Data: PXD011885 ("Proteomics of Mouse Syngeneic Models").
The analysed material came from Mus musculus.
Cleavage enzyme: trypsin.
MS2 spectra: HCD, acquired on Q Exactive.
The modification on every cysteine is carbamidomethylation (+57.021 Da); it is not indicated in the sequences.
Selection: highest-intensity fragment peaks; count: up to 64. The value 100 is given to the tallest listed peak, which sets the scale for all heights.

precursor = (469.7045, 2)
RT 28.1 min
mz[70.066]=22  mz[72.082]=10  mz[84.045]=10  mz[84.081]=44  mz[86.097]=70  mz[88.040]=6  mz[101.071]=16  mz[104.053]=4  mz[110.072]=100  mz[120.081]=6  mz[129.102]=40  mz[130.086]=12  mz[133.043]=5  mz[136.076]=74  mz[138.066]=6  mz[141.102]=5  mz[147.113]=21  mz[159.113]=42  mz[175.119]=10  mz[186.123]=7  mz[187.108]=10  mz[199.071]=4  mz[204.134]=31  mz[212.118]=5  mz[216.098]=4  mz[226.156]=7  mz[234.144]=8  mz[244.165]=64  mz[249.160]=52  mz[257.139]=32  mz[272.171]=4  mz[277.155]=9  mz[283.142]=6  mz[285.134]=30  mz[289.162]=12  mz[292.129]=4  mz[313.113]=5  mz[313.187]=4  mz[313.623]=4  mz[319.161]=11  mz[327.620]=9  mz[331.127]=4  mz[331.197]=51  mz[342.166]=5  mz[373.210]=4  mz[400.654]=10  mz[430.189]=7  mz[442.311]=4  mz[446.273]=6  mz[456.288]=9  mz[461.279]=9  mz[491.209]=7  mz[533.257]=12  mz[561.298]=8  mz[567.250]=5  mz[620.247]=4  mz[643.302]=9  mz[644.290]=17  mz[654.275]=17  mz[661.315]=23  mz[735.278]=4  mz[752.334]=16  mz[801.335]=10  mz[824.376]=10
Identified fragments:
147.113 y1
204.134 y2
319.161 y3
491.209 y5
654.275 y6
801.335 y7
285.134 b2
620.247 b5
735.278 b6
129.102 y1-H2O
130.086 y1-NH3
186.123 y2-H2O
187.108 y2-NH3
430.189 b3-H2O
257.139 a2
84.081 immonium K-NH3
88.040 immonium D
110.072 immonium H
120.081 immonium F
136.076 immonium Y
Putative IDs:
1) HFYGDDGK (confidence 99%)
Modifications: none
Intensity explained: 44%
Organism: Mus musculus
Order not shown by the fragments: G4-D5
Probably mixed in: LYQSDPSK, 2+, precursor 469.24. Ions: y2 234.144, b2 277.155, y3 331.197, y5 533.257, y6 661.315, y7 824.376